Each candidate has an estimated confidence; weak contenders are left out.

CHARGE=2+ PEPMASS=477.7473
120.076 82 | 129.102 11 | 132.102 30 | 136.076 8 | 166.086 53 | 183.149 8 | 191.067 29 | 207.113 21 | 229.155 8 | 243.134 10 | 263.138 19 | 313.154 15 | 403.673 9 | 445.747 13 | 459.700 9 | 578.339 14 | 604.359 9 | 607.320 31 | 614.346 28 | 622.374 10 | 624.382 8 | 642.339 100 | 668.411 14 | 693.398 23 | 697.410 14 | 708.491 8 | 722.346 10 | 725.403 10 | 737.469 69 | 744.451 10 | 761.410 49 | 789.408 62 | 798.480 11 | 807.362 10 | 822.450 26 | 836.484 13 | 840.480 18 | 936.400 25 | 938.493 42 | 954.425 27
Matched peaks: y1 +F 166.086, y2 +F 313.154, b6 642.339, b7 +F 789.408, b6-CH4SO 578.339, a6 614.346, a7 761.410, precursor-CH4SO^2+ 445.747
Rank 1: M(ox)PRLGAFF (fairly high)
Chemical formula: C45H67N11O10S | Precursor error: +0.8 ppm | Share of listed intensity explained: 34% | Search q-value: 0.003 | Protein: DNA replication complex GINS protein PSF3 (GINS3, Q9BRX5) | Position in protein: 40-47 | Observed mass: 953.480 Da

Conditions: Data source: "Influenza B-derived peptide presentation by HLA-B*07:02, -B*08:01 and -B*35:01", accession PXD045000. This one is from Homo sapiens. Sample details: strain: C1R.B*07:02; material: B-lymphoblastoid cells; genotype: transfected with HLA-B*07:02; treatment: uninfected; extract: HLA class I peptides immunopurified with W6/32 antibody; fraction: pool 6. Digestion: none; peptides measured without protease treatment. MS/MS acquired on Q Exactive.